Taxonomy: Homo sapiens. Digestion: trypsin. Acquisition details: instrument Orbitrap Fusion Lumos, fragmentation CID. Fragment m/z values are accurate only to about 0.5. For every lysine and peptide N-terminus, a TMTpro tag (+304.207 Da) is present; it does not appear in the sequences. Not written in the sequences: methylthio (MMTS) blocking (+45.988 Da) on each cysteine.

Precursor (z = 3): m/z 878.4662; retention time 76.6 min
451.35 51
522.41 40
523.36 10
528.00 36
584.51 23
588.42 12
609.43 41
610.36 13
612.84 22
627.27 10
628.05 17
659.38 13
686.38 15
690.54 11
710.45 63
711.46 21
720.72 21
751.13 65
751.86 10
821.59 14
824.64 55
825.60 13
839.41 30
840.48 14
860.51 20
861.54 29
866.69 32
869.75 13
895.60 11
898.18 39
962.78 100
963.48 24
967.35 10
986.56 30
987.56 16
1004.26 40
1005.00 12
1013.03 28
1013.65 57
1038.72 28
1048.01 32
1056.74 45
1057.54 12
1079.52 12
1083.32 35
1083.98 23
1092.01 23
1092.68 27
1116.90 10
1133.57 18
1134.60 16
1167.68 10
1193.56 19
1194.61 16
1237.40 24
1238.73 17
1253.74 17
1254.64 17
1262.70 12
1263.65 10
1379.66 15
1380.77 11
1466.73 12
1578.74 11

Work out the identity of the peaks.
451.35 y1
522.41 y2
609.43 y3
710.45 y4
839.41 y5
986.56 y6
1133.57 y7
1262.70 y8
1466.73 y10
1004.26 y15++
627.27 b3
528.00 b7++
1167.68 b8
584.51 b8++
612.84 b9++
686.38 b10++
751.13 b11++
824.64 b12++
898.18 b13++
962.78 b14++
1013.03 b15++
1056.74 b16++
1092.01 b17++
1048.01 b16-H2O++ or b16-NH3++
523.36 y2 iso1
711.46 y4 iso1
840.48 y5 iso1
987.56 y6 iso1
1263.65 y8 iso1

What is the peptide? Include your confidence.
GQHLGEQLGFEFFETSAK
Confidence: 0.99
Other contenders: none

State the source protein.
Ras-related protein Rab-3C (RAB3C, Q96E17), residues 158 to 175.

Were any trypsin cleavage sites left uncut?
There are none.

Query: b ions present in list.
b3, b7, b8, b9, b10, b11, b12, b13, b14, b15, b16 and b17.